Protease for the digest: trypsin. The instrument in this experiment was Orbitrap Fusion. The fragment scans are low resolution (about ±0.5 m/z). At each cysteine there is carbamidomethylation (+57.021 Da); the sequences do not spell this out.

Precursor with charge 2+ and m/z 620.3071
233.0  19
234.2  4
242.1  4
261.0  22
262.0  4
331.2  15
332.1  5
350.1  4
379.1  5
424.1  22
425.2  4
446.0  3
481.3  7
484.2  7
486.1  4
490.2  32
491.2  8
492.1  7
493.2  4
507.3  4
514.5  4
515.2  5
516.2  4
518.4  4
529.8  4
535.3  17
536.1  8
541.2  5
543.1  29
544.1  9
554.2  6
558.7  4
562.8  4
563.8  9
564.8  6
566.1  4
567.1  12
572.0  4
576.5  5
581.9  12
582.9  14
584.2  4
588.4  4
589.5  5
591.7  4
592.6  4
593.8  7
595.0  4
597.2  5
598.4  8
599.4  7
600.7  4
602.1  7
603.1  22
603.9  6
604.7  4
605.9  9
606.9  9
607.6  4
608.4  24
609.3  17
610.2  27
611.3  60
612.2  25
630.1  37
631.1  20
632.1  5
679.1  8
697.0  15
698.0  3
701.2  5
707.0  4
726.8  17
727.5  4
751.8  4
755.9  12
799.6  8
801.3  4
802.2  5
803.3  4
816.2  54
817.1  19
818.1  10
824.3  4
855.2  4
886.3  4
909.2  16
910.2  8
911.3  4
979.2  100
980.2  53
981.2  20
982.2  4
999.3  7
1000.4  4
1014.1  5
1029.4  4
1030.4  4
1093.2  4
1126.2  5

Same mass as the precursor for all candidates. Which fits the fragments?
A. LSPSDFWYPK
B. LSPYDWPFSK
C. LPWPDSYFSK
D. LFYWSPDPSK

Best fit: D
Matches among the b and y ions: 5 for A, 5 for B, 9 for C and 16 for D.

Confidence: very high, 99%
Peak assignments:
331.2	y3
446.0	y4
543.1	y5
630.1	y6
816.2	y7
979.2	y8
490.2	y8++
563.8	y9++
261.0	b2
424.1	b3
610.2	b4
697.0	b5
909.2	b7
1093.2	b9
679.1	b5-H2O
233.0	a2
611.3	precursor-H2O++
425.2	b3 iso1
544.1	y5 iso1
631.1	y6 iso1
698.0	b5 iso1
817.1	y7 iso1
910.2	b7 iso1
980.2	y8 iso1